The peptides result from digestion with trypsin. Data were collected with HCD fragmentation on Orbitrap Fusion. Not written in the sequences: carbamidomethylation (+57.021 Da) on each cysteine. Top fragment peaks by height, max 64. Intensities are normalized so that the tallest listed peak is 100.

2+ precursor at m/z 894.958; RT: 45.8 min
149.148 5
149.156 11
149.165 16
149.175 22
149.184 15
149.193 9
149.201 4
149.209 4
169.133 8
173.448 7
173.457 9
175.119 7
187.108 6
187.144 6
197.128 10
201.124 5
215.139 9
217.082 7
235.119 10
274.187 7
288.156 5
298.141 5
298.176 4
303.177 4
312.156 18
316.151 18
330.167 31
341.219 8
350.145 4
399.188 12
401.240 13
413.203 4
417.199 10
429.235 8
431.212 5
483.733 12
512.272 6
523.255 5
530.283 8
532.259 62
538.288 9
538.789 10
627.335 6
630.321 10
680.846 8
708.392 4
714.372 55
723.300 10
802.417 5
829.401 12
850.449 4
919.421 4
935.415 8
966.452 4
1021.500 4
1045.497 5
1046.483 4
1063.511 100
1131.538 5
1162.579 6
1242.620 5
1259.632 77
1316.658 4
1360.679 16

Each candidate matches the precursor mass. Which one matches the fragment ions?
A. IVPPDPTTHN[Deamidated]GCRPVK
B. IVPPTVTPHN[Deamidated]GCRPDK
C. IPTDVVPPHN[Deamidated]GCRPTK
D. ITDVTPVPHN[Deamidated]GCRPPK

Selected: D, ITDVTPVPHN[Deamidated]GCRPPK. In terms of matched b and y ions, the counts are 0 for A, 0 for B, 0 for C and 17 for D.

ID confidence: confident, 99%
Labelled peaks:
ion	m/z
y9	1063.511
y11	1259.632
y9(2+)	532.259
y6	714.372
b3	330.167
internal TDV	316.151
b3-H2O	312.156
y12	1360.679
a4	401.240
y8(2+)	483.733
y7	829.401
b2-H2O	197.128
internal PHN[Deamidated]GCR	723.300
internal PH	235.119
y11(2+)	630.321
internal TDVT	417.199
b2	215.139
y3	341.219
b5	530.283
b4	429.235
y12(2+)	680.846
internal TD	217.082
b5-H2O	512.272
a2	187.144
b6	627.335
y10	1162.579
internal VT	201.124
internal TDV-H2O	298.141
y8	966.452
y9-NH3	1046.483
internal VTP	298.176
internal PHN[Deamidated]	350.145
internal DVTP	413.203
b7-H2O	708.392